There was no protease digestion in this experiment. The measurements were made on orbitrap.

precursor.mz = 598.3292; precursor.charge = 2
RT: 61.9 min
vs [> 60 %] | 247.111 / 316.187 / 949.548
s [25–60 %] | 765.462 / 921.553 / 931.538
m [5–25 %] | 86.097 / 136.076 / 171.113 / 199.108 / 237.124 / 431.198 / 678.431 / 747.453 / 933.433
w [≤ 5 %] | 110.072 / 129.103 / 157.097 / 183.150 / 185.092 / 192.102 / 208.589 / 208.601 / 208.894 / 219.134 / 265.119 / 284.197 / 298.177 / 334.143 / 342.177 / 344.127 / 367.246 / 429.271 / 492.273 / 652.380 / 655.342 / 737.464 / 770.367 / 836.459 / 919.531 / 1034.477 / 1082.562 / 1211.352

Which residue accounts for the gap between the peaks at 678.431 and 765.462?
The gap equals 87.031 and corresponds to serine (S), which has a residue mass of 87.032.

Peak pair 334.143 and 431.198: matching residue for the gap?
The difference is 97.055, which corresponds to proline (P), residue mass 97.053.

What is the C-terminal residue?
Methionine (M).

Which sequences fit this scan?
IPRTPLSPSPM (almost certain)

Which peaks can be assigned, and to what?
247.111 [y(2) +PM], 334.143 [y(3) +S], 431.198 [y(4) +P], 1082.562 [y(10)], 367.246 [b(3) +IPR], 678.431 [b(6) +TPL], 765.462 [b(7) +S], 949.548 [b(9) +PS], 747.453 [b(7)-H2O], 931.538 [b(9)-H2O], 183.150 [a(2)], 737.464 [a(7)], 921.553 [a(9)], 157.097 [internal-SP-CO], 171.113 [internal-TP-CO], 185.092 [internal-SP], 199.108 [internal-TP], 298.177 [internal-PLS], 652.380 [internal-PRTPLS], 86.097 [immonium L/I]

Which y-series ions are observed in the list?
y2, y3, y4 and y10.

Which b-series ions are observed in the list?
b3, b6, b7 and b9.

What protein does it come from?
Cytospin-A (SPECC1L, Q69YQ0), residues 862 to 872.

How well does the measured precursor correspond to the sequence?
The theoretical value, m/z 598.3288, yields a relative error of +0.6 ppm.